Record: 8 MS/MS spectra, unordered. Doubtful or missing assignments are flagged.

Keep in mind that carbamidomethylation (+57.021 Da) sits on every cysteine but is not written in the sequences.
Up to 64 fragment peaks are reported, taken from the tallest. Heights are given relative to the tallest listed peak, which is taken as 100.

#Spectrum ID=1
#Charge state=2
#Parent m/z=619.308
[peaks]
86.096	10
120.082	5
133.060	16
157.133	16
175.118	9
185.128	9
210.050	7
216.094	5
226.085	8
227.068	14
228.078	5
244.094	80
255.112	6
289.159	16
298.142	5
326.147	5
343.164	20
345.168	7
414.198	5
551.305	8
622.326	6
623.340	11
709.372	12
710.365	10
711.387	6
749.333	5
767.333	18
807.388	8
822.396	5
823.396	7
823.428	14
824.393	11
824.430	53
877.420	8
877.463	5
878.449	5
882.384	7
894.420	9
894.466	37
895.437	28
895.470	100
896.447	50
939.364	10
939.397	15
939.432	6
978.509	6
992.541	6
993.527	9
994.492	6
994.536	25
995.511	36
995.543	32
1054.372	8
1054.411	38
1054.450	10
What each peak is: none made
Rank 1: not identified

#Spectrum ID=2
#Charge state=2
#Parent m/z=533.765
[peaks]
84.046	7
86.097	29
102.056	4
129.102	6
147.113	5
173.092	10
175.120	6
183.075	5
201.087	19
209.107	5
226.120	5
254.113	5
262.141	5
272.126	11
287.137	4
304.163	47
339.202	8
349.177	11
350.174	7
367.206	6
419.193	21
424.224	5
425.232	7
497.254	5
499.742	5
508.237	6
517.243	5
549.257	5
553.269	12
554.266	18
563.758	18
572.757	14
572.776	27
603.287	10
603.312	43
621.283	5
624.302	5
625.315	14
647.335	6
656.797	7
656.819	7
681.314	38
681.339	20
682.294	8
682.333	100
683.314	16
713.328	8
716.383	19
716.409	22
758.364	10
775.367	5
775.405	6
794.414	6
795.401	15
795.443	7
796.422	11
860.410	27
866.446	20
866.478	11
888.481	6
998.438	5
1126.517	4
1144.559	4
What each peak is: y1+ at 147.113 | y2+ at 262.141 | y3+ at 349.177 | y5+ at 553.269 | y6+ at 624.302 | y7+ at 681.314 | y8+ at 794.414 | b2+ at 201.087 | b3+ at 272.126 | y1-H2O+ at 129.102 | b2-H2O+ at 183.075 | b3-H2O+ at 254.113 | b5-H2O+ at 424.224 | a1+ at 102.056 | a2+ at 173.092 | imm E-H2O at 84.046 | imm L/I at 86.097
Rank 1: EAALGAGFSDK via the M+1 peak
Chance of being right: 0.90

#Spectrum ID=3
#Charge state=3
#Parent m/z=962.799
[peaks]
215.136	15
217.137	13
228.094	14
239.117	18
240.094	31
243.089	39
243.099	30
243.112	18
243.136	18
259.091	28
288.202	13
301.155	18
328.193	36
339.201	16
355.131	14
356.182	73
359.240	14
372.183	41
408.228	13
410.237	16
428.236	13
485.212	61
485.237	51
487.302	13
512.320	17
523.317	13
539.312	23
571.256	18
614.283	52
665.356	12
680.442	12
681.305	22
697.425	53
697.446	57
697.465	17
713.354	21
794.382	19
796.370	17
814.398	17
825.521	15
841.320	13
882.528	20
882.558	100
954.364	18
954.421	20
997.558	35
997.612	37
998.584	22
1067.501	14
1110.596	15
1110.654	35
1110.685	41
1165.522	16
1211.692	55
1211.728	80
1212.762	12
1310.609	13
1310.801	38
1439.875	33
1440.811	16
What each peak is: none made
Rank 1: no confident match

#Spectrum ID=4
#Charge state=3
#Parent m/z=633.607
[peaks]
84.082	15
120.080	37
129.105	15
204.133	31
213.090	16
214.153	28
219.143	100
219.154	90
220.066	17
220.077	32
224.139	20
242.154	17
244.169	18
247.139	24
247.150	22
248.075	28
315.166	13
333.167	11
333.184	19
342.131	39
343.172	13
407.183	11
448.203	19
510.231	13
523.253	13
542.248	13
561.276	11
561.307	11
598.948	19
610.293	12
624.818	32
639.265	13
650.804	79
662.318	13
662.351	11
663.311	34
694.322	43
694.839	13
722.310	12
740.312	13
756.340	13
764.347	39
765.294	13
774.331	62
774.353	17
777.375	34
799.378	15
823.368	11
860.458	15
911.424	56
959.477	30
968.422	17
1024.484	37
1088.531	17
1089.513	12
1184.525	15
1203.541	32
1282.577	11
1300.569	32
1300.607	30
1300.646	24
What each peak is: none made
Rank 1: no confident match

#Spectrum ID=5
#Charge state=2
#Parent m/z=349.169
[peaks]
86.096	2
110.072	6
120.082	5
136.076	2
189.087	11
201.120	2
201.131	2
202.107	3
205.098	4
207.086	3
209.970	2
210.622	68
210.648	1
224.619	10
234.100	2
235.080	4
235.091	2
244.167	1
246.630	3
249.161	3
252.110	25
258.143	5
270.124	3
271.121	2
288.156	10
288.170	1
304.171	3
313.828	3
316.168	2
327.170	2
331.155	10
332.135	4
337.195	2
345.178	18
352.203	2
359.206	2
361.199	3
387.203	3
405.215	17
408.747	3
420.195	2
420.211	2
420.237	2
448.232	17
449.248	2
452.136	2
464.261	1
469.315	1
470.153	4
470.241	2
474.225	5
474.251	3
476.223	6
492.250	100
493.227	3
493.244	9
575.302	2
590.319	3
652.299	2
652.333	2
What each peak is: none made
Rank 1: unidentified

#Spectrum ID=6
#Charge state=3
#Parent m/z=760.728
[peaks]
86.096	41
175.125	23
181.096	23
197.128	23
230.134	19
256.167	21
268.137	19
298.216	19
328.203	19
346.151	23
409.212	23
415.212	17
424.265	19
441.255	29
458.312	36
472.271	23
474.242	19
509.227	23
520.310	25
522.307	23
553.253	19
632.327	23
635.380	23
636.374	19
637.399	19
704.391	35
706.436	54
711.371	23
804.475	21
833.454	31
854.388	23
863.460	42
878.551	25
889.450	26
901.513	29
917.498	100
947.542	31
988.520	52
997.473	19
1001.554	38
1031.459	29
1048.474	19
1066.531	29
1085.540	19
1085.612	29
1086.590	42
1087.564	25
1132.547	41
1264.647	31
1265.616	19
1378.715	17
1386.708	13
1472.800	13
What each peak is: none made
Rank 1: unknown

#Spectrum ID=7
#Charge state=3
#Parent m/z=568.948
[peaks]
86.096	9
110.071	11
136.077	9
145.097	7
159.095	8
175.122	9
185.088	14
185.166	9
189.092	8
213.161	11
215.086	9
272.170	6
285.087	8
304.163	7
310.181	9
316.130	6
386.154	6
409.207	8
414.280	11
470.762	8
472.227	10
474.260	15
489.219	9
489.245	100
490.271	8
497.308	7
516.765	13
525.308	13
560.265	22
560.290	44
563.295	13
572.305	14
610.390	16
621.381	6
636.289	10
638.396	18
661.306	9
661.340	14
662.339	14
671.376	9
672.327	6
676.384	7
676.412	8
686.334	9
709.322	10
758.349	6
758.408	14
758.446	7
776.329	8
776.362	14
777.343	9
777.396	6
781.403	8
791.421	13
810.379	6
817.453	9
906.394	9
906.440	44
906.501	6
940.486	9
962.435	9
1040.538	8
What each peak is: none made
Rank 1: not identified

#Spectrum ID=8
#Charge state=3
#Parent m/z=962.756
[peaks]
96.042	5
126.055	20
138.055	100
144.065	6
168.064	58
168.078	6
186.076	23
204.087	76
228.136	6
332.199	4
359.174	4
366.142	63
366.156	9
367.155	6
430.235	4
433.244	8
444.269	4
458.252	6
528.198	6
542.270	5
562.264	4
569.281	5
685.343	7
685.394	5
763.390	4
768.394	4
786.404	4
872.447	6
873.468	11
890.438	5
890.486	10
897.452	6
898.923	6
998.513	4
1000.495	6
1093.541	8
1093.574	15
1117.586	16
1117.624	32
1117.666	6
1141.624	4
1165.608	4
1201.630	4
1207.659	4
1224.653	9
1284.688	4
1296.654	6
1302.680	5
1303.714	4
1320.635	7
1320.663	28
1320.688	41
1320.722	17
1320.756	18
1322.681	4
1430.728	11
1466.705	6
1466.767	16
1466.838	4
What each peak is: none made
Rank 1: no reliable match

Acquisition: The origin of the sample is Homo sapiens. Deep one-shot shotgun proteome profiling of an adult human dermal fibroblast cell line using a two-meter monolithic silica C18 capillary column without prefractionation. Triplicate measurements were merged to build a customised protein database for a project on iPS cells. Tryptic digest of 4 µg cell lysate injected directly on a 2 m, 100 µm i.d. monolithic silica C18 capillary column; 8 h gradient at 500 nL/min; TripleTOF 5600; UniProt search, 1% FDR. The enzyme used for digestion was trypsin. The peptides were measured on TripleTOF 5600.